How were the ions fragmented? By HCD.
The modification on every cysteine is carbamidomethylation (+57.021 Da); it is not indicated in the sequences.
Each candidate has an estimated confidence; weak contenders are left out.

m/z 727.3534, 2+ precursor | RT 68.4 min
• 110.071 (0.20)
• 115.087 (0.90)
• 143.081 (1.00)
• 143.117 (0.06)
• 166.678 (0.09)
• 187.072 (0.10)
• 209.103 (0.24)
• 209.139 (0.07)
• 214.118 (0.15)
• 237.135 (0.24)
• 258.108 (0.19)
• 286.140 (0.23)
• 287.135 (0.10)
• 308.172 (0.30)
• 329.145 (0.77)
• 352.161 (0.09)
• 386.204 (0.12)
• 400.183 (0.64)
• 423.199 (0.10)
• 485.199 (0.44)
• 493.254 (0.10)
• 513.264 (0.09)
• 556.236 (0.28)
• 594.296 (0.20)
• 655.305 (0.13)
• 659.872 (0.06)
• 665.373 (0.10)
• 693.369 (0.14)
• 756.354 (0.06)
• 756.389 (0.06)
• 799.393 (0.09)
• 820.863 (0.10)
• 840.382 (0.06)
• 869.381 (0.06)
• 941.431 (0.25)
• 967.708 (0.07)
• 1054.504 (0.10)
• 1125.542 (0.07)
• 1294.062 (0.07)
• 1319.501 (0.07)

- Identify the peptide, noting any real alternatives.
  1. (+43.01)-VADALTNAVAHVDD	very high, 99%

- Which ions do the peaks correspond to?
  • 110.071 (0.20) imm(H)
• 115.087 (0.90) a1
• 143.081 (1.00) b1
• 143.117 (0.06) none
• 166.678 (0.09) none
• 187.072 (0.10) internal AD
• 209.103 (0.24) internal AH
• 209.139 (0.07) internal HV-CO
• 214.118 (0.15) b2
• 237.135 (0.24) internal HV
• 258.108 (0.19) internal ADA
• 286.140 (0.23) none
• 287.135 (0.10) internal TNA
• 308.172 (0.30) internal VAH
• 329.145 (0.77) b3
• 352.161 (0.09) internal HVD
• 386.204 (0.12) internal TNAV
• 400.183 (0.64) b4
• 423.199 (0.10) internal AHVD
• 485.199 (0.44) y4
• 493.254 (0.10) none
• 513.264 (0.09) b5
• 556.236 (0.28) y5
• 594.296 (0.20) none
• 655.305 (0.13) y6
• 659.872 (0.06) none
• 665.373 (0.10) none
• 693.369 (0.14) none
• 756.354 (0.06) none
• 756.389 (0.06) none
• 799.393 (0.09) b8
• 820.863 (0.10) none
• 840.382 (0.06) y8
• 869.381 (0.06) none
• 941.431 (0.25) y9
• 967.708 (0.07) none
• 1054.504 (0.10) none
• 1125.542 (0.07) y11
• 1294.062 (0.07) none
• 1319.501 (0.07) none